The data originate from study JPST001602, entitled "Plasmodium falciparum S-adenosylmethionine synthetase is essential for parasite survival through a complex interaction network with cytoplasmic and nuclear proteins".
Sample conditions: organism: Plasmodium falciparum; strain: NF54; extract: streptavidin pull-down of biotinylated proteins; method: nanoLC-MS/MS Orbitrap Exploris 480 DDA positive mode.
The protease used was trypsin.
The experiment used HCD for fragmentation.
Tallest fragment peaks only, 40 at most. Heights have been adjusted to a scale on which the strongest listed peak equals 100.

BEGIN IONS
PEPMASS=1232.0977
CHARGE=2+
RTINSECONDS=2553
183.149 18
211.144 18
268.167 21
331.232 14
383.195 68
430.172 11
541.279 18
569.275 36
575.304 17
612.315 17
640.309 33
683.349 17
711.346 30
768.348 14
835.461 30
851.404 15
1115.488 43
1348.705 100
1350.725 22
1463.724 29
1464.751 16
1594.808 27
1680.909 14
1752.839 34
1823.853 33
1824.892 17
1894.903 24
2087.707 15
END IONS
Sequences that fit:
1) PLGDWAAGTMDPESSIFIEDAIK (confidence 99%)
Chemical formula: C110H167N25O37S
Calculated monoisotopic mass: 2462.1675 Da
Backbone bonds with an ion: 11 of 22
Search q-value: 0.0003
Measured neutral mass: 2462.181 Da
What each peak is:
* 183.149 = a2
* 211.144 = b2
* 268.167 = b3
* 331.232 = y3
* 383.195 = b4
* 430.172 = int. GDWA
* 541.279 = a5
* 569.275 = b5
* 575.304 = y5
* 612.315 = a6
* 640.309 = b6
* 683.349 = a7
* 711.346 = b7
* 835.461 = y7
* 851.404 = b9-H2O
* 1115.488 = b11
* 1348.705 = y12
* 1463.724 = y13
* 1752.839 = y16
* 1823.853 = y17
* 1894.903 = y18